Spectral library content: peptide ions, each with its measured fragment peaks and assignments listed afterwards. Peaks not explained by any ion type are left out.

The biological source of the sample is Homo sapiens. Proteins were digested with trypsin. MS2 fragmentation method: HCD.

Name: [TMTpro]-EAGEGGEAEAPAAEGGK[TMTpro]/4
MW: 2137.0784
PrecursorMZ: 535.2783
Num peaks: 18
115.050 29 int(GG)
141.102 46 int(AP-CO)
169.097 79 int(AP)
187.071 58 int(GE)
201.087 44 int(EA)
240.134 39 int(APA)
254.677 26 y2++
369.176 29 int(AEAP)
434.259 40 b1
451.324 40 y1
505.297 37 b2
508.343 53 y2
562.319 68 b3
565.364 100 y3
691.362 52 b4
694.408 28 y4
748.386 52 b5
805.399 37 b6
Estimated probability: 99%

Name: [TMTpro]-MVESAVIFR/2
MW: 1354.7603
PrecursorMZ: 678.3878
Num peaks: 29
112.087 10 imm(R-NH3)
120.081 24 imm(F)
158.092 17 y1-NH3
175.119 100 y1
258.144 10 int(SAV)
305.161 36 y2-NH3
305.215 13 tag ion
322.187 18 y2
387.186 15 int(VESA)
402.716 12 y7-NH3++
408.261 14 a1
418.244 10 y3-NH3
435.271 13 y3
436.255 31 b1
534.338 10 y4
535.323 20 b2
605.375 11 y5
664.366 24 b3
692.407 65 y6
733.386 19 b4-H2O
751.398 28 b4
794.439 9 a5
804.427 15 b5-H2O
821.449 17 y7
822.436 82 b5
893.509 8 a6
920.517 33 y8
921.506 75 b6
1034.587 13 b7
Estimated probability: 99%